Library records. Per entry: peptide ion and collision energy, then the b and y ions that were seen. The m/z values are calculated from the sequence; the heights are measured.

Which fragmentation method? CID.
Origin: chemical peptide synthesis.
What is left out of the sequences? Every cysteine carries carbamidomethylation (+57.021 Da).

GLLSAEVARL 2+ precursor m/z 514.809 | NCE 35
m/z 171.113; abundance 2.7; id b2,
m/z 284.197; abundance 7.8; id b3,
m/z 288.203; abundance 15.0; id y2,
m/z 294.179; abundance 0.1; id y5²⁺,
m/z 359.240; abundance 14.5; id y3,
m/z 371.229; abundance 6.6; id b4,
m/z 373.214; abundance 0.2; id y7²⁺,
m/z 429.756; abundance 18.9; id y8²⁺,
m/z 442.266; abundance 8.4; id b5,
m/z 449.261; abundance 100.0; id b9²⁺,
m/z 458.309; abundance 11.9; id y4,
m/z 486.298; abundance 1.1; id y9²⁺,
m/z 571.309; abundance 5.5; id b6,
m/z 587.351; abundance 20.4; id y5,
m/z 658.388; abundance 13.9; id y6,
m/z 670.377; abundance 7.9; id b7,
m/z 741.414; abundance 10.6; id b8,
m/z 745.420; abundance 24.5; id y7,
m/z 858.504; abundance 6.2; id y8,
m/z 897.515; abundance 9.8; id b9

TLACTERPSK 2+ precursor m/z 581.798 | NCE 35
m/z 215.139; abundance 18.7; id b2,
m/z 234.145; abundance 1.7; id y2,
m/z 286.176; abundance 11.0; id b3,
m/z 308.674; abundance 1.0; id y5²⁺,
m/z 331.198; abundance 17.3; id y3,
m/z 359.198; abundance 1.2; id y6²⁺,
m/z 416.703; abundance 6.3; id b7²⁺,
m/z 439.213; abundance 21.2; id y7²⁺,
m/z 446.207; abundance 8.2; id b4,
m/z 465.229; abundance 6.7; id b8²⁺,
m/z 474.732; abundance 100.0; id y8²⁺,
m/z 487.299; abundance 23.6; id y4,
m/z 531.274; abundance 39.5; id y9²⁺,
m/z 547.254; abundance 10.0; id b5,
m/z 616.341; abundance 14.9; id y5,
m/z 676.297; abundance 4.5; id b6,
m/z 717.389; abundance 41.8; id y6,
m/z 832.398; abundance 27.7; id b7,
m/z 877.420; abundance 39.3; id y7,
m/z 948.457; abundance 57.3; id y8,
m/z 1016.483; abundance 12.5; id b9

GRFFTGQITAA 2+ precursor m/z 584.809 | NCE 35
m/z 214.130; abundance 1.0; id b2,
m/z 262.140; abundance 9.1; id y3,
m/z 305.161; abundance 0.1; id b5²⁺,
m/z 361.198; abundance 0.5; id b3,
m/z 375.224; abundance 5.0; id y4,
m/z 397.701; abundance 0.6; id b7²⁺,
m/z 454.243; abundance 3.9; id b8²⁺,
m/z 503.282; abundance 1.0; id y5,
m/z 504.767; abundance 35.7; id b9²⁺,
m/z 508.267; abundance 8.5; id b4,
m/z 540.285; abundance 100.0; id b10²⁺,
m/z 556.298; abundance 0.2; id y10²⁺,
m/z 560.304; abundance 2.8; id y6,
m/z 609.314; abundance 5.4; id b5,
m/z 661.352; abundance 4.0; id y7,
m/z 666.336; abundance 1.5; id b6,
m/z 794.394; abundance 11.8; id b7,
m/z 808.420; abundance 0.6; id y8,
m/z 907.478; abundance 30.2; id b8,
m/z 955.488; abundance 1.6; id y9,
m/z 1008.526; abundance 18.3; id b9,
m/z 1079.563; abundance 0.1; id b10

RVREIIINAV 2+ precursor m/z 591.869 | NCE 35
m/z 189.123; abundance 1.4; id y2,
m/z 256.177; abundance 1.5; id b2,
m/z 303.166; abundance 2.7; id y3,
m/z 327.706; abundance 13.7; id b5²⁺,
m/z 384.248; abundance 17.4; id b6²⁺,
m/z 412.278; abundance 21.9; id b3,
m/z 416.250; abundance 1.2; id y4,
m/z 440.790; abundance 20.3; id b7²⁺,
m/z 464.285; abundance 1.3; id y8²⁺,
m/z 497.811; abundance 100.0; id b8²⁺,
m/z 529.334; abundance 2.0; id y5,
m/z 533.330; abundance 45.0; id b9²⁺,
m/z 541.320; abundance 6.5; id b4,
m/z 642.419; abundance 2.6; id y6,
m/z 654.405; abundance 2.7; id b5,
m/z 767.489; abundance 4.6; id b6,
m/z 771.461; abundance 0.3; id y7,
m/z 880.573; abundance 5.9; id b7,
m/z 927.562; abundance 1.5; id y8,
m/z 994.616; abundance 2.0; id b8,
m/z 1026.631; abundance 4.5; id y9,
m/z 1065.653; abundance 1.0; id b9

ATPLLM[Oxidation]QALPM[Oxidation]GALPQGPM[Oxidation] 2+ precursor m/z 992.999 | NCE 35
m/z 320.127; abundance 2.0; id y3,
m/z 383.229; abundance 0.4; id b4,
m/z 448.186; abundance 0.4; id y4,
m/z 496.313; abundance 0.7; id b5,
m/z 545.239; abundance 27.8; id y5,
m/z 643.348; abundance 0.8; id b6,
m/z 658.323; abundance 7.7; id y6,
m/z 729.360; abundance 0.4; id y7,
m/z 771.407; abundance 1.2; id b7,
m/z 786.381; abundance 2.4; id y8,
m/z 842.444; abundance 6.0; id b8,
m/z 933.417; abundance 1.1; id y9,
m/z 955.528; abundance 59.1; id b9,
m/z 1030.470; abundance 100.0; id y10,
m/z 1052.581; abundance 0.6; id b10,
m/z 1143.554; abundance 9.5; id y11,
m/z 1199.616; abundance 2.5; id b11,
m/z 1214.591; abundance 1.8; id y12,
m/z 1256.638; abundance 0.7; id b12,
m/z 1327.675; abundance 7.6; id b13,
m/z 1342.649; abundance 1.9; id y13,
m/z 1440.759; abundance 33.2; id b14,
m/z 1489.685; abundance 2.0; id y14,
m/z 1537.812; abundance 0.4; id b15,
m/z 1602.769; abundance 1.0; id y15,
m/z 1665.870; abundance 3.5; id b16,
m/z 1722.892; abundance 2.5; id b17,
m/z 1819.944; abundance 0.1; id b18

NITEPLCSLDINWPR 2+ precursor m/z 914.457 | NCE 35
m/z 272.172; abundance 6.4; id y2,
m/z 329.182; abundance 1.4; id b3,
m/z 458.225; abundance 15.6; id b4,
m/z 458.251; abundance 15.6; id y3,
m/z 555.277; abundance 1.7; id b5,
m/z 572.294; abundance 19.3; id y4,
m/z 580.779; abundance 0.6; id y9²⁺,
m/z 637.322; abundance 0.1; id y10²⁺,
m/z 668.361; abundance 4.0; id b6,
m/z 685.848; abundance 44.4; id y11²⁺,
m/z 750.369; abundance 6.8; id y12²⁺,
m/z 800.405; abundance 35.6; id y6,
m/z 800.893; abundance 35.6; id y13²⁺,
m/z 828.392; abundance 5.3; id b7,
m/z 857.435; abundance 2.6; id y14²⁺,
m/z 1000.521; abundance 16.5; id y8,
m/z 1028.508; abundance 6.3; id b9,
m/z 1143.535; abundance 7.4; id b10,
m/z 1160.552; abundance 14.4; id y9,
m/z 1256.619; abundance 8.8; id b11,
m/z 1273.636; abundance 2.2; id y10,
m/z 1370.662; abundance 100.0; id b12,
m/z 1370.688; abundance 100.0; id y11,
m/z 1499.731; abundance 8.4; id y12,
m/z 1556.741; abundance 13.0; id b13,
m/z 1600.779; abundance 9.2; id y13,
m/z 1653.794; abundance 0.4; id b14

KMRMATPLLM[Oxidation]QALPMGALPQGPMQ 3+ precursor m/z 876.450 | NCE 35
m/z 260.143; abundance 0.1; id b2,
m/z 278.117; abundance 0.4; id y2,
m/z 309.664; abundance 0.1; id b5²⁺,
m/z 360.188; abundance 0.3; id b6²⁺,
m/z 375.170; abundance 3.4; id y3,
m/z 408.715; abundance 0.3; id b7²⁺,
m/z 416.244; abundance 0.5; id b3,
m/z 432.191; abundance 5.6; id y4,
m/z 465.257; abundance 1.6; id b8²⁺,
m/z 521.799; abundance 4.3; id b9²⁺,
m/z 547.284; abundance 0.3; id b4,
m/z 560.250; abundance 1.1; id y5,
m/z 595.316; abundance 3.7; id b10²⁺,
m/z 618.321; abundance 1.3; id b5,
m/z 657.302; abundance 37.7; id y6,
m/z 659.346; abundance 6.2; id b11²⁺,
m/z 694.864; abundance 10.3; id b12²⁺,
m/z 719.369; abundance 8.0; id b6,
m/z 751.406; abundance 64.0; id b13²⁺,
m/z 770.387; abundance 8.2; id y7,
m/z 816.422; abundance 0.9; id b7,
m/z 841.424; abundance 1.9; id y8,
m/z 865.453; abundance 3.2; id b15²⁺,
m/z 893.964; abundance 1.2; id b16²⁺,
m/z 898.445; abundance 1.4; id y9,
m/z 929.482; abundance 13.1; id b17²⁺,
m/z 929.506; abundance 13.1; id b8,
m/z 986.024; abundance 100.0; id b18²⁺,
m/z 1029.486; abundance 0.7; id y10,
m/z 1034.551; abundance 1.4; id b19²⁺,
m/z 1042.590; abundance 1.5; id b9,
m/z 1098.580; abundance 36.7; id b20²⁺,
m/z 1126.538; abundance 38.5; id y11,
m/z 1175.617; abundance 1.1; id b22²⁺,
m/z 1184.604; abundance 1.2; id y22²⁺,
m/z 1189.625; abundance 0.5; id b10,
m/z 1239.622; abundance 3.2; id y12,
m/z 1241.137; abundance 13.7; id b23²⁺,
m/z 1250.124; abundance 0.7; id y23²⁺,
m/z 1310.660; abundance 1.0; id y13,
m/z 1317.684; abundance 0.2; id b11,
m/z 1388.721; abundance 0.2; id b12,
m/z 1438.718; abundance 1.6; id y14,
m/z 1501.805; abundance 0.6; id b13,
m/z 1585.754; abundance 1.2; id y15,
m/z 1598.858; abundance 0.1; id b14,
m/z 1698.838; abundance 0.6; id y16,
m/z 1908.974; abundance 0.1; id y18

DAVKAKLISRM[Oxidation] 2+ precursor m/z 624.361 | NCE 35
m/z 187.071; abundance 2.1; id b2,
m/z 286.140; abundance 23.3; id b3,
m/z 307.187; abundance 3.0; id b6²⁺,
m/z 318.181; abundance 0.5; id y5²⁺,
m/z 322.154; abundance 3.9; id y2,
m/z 382.228; abundance 2.2; id y6²⁺,
m/z 409.186; abundance 18.6; id y3,
m/z 414.235; abundance 8.9; id b4,
m/z 417.747; abundance 3.3; id y7²⁺,
m/z 420.271; abundance 1.2; id b8²⁺,
m/z 463.787; abundance 1.5; id b9²⁺,
m/z 481.794; abundance 42.7; id y8²⁺,
m/z 485.272; abundance 37.9; id b5,
m/z 522.270; abundance 41.4; id y4,
m/z 541.838; abundance 100.0; id b10²⁺,
m/z 566.847; abundance 56.0; id y10²⁺,
m/z 613.367; abundance 15.6; id b6,
m/z 635.354; abundance 37.1; id y5,
m/z 726.451; abundance 11.4; id b7,
m/z 763.449; abundance 43.1; id y6,
m/z 834.487; abundance 56.0; id y7,
m/z 839.535; abundance 14.6; id b8,
m/z 926.567; abundance 5.2; id b9,
m/z 962.582; abundance 12.4; id y8,
m/z 1061.650; abundance 2.8; id y9,
m/z 1082.668; abundance 45.8; id b10